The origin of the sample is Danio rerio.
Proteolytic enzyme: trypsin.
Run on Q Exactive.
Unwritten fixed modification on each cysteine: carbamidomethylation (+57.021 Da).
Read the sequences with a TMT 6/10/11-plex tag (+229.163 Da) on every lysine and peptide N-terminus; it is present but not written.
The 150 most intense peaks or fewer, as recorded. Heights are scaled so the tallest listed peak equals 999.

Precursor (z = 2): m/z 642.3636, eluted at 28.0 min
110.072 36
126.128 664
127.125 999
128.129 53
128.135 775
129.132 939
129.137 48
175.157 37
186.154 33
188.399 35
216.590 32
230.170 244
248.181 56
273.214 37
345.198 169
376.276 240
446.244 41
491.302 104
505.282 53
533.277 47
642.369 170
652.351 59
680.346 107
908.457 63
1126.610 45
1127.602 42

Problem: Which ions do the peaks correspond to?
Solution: 126.128 tag reporter, 127.125 tag reporter, 128.129 tag reporter, 128.135 tag reporter, 129.132 tag reporter, 129.137 tag reporter, 230.170 whole tag, 345.198 b1, 376.276 y1, 446.244 b2, 491.302 y2, 505.282 a3, 533.277 b3, 642.369 parent^2+, 652.351 a4, 680.346 b4, 908.457 b6

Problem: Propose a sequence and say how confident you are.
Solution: DTSFIDK
Assignment confidence: 0.99

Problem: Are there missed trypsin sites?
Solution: Missed sites: 0.

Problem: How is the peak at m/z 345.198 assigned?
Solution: The peak at m/z 345.198 is b1: the first residue (D), charge 1+.